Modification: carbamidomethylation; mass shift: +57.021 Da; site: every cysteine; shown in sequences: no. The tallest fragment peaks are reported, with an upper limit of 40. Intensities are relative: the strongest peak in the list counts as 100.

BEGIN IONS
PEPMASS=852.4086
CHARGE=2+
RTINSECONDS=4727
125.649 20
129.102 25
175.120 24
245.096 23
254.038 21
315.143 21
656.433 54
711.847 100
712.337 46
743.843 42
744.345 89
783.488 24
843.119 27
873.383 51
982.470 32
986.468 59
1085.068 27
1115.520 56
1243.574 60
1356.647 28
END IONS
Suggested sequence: ERLTDEEIEQLQNS (90%)
PTMs: none; Mass error: +1.0 ppm; Share of listed intensity explained: 41%; Bonds covered: 6 of 13; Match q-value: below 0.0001; From protein: UDP-N-acetylglucosamine 1-carboxyvinyltransferase (murA, A0ABM5M284); Position in protein: 416-429; Order not fixed by the main ion series: E1-E6, Q12-S14
Peak assignments: 744.345 is b6, 873.383 is b7, 986.468 is b8, 1115.520 is b9, 1243.574 is b10, 1356.647 is b11

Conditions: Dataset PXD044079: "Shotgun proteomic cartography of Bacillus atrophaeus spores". The sample material stems from Bacillus atrophaeus ATCC 9372. The enzyme used for digestion was trypsin. Acquired on Q Exactive HF.